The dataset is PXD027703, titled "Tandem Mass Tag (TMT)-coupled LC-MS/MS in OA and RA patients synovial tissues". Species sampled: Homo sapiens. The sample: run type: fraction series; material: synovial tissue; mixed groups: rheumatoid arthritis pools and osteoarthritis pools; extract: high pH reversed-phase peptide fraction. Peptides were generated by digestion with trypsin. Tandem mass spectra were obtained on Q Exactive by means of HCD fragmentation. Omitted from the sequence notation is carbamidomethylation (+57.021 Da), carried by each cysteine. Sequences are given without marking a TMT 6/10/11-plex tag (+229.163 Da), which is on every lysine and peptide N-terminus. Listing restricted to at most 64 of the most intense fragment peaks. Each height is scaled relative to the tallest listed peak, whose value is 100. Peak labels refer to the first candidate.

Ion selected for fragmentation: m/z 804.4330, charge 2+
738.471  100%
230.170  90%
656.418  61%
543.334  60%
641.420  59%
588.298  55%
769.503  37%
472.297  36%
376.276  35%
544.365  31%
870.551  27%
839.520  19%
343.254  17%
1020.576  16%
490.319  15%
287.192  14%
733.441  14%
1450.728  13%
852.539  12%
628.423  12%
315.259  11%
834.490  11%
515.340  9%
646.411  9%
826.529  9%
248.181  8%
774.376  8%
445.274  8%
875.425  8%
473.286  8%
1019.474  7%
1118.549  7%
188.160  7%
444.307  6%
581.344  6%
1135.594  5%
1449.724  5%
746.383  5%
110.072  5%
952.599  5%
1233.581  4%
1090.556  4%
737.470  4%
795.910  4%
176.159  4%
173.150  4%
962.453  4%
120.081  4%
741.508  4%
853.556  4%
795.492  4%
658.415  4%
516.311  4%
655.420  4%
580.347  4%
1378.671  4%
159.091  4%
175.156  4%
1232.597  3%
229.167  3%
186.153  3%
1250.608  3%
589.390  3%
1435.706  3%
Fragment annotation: 376.276 y(1) +K | 490.319 y(2) +N | 589.390 y(3) +V | 646.411 y(4) +G | 733.441 y(5) +S | 834.490 y(6) +T | 1020.576 y(7) +W | 1135.594 y(8) +D | 287.192 b(1) +G | 588.298 b(3) +WD | 774.376 b(4) +W | 875.425 b(5) +T | 962.453 b(6) +S | 1019.474 b(7) +G | 1118.549 b(8) +V | 1232.597 b(9) +N | 445.274 a(2) | 746.383 a(4) | 1090.556 a(8) | 159.091 imm. W | 230.170 tag ion
Hits: {"GWDWTSGVNK": "99%"}
Molecular formula: C68[13C]8H112N16[15N]2O20
Calculated monoisotopic mass: 1606.8509 Da
Mass error: +0.3 ppm
Intensity explained: 34%
Cleavages seen: 9 of 9
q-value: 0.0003
Protein: Folate receptor beta (FOLR2, P14207)
Position in protein: 153-162
Measured neutral mass: 1606.851 Da
Order taken from the database: none
Probable co-eluting peptide: LEAIITPPPAK [z=2] - 472.297 b(2) | 543.334 b(3) | 544.365 y(3) | 641.420 y(4) | 656.418 b(4) | 738.471 y(5) | 769.503 b(5) | 839.520 y(6) | 870.551 b(6) | 952.599 y(7)